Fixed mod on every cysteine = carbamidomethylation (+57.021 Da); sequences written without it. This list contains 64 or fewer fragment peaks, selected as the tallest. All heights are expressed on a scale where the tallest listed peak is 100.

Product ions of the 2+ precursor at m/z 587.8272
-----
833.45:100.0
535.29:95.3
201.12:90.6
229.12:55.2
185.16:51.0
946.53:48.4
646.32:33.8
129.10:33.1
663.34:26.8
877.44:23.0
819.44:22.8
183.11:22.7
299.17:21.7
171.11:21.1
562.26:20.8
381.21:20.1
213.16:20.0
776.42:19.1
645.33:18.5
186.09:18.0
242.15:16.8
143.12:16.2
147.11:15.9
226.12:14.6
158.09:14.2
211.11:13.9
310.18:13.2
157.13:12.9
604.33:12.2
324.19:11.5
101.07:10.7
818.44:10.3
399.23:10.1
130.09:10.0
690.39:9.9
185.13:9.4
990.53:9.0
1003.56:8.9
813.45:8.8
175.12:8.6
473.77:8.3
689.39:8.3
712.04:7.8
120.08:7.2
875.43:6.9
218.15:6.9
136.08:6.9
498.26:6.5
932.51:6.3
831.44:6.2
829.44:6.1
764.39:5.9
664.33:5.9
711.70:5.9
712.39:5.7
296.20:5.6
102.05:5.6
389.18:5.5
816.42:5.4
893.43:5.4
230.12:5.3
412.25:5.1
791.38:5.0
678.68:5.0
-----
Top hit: EVIGIQPQYK, probability 99%
Molecular formula: C54H87N13O16 | Calculated mass: 1173.6394 Da | Precursor mass error: +0.4 ppm | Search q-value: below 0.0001 | Precursor neutral mass: 1173.640 Da
Explained peaks:
- immonium Q, 101.07
- a1, 102.05
- y1-H2O, 129.10
- y1-NH3, 130.09
- immonium Y, 136.08
- internal IG-CO, 143.12
- y1, 147.11
- internal IG, 171.11
- internal VI-CO, 185.16
- a2, 201.12
- b2-H2O, 211.11
- internal VI, 213.16
- internal QP, 226.12
- b2, 229.12
- internal IQ, 242.15
- y2, 310.18
- b3-H2O, 324.19
- b4-H2O, 381.21
- internal PQY, 389.18
- b4, 399.23
- y8^2, 473.77
- y4, 535.29
- y5-NH3, 646.32
- y5, 663.34
- y7, 833.45
- y8, 946.53
Probably co-isolated: NALTTLPM(ox)GGGK [z=2] - b2 186.09, b3 299.17, y6 562.26, y9 877.44, y10 990.53

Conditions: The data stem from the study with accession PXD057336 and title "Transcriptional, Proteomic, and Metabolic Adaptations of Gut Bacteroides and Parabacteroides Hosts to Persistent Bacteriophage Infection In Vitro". Cleaved with trypsin. Fragment spectra were generated by HCD and measured on Orbitrap Exploris 480.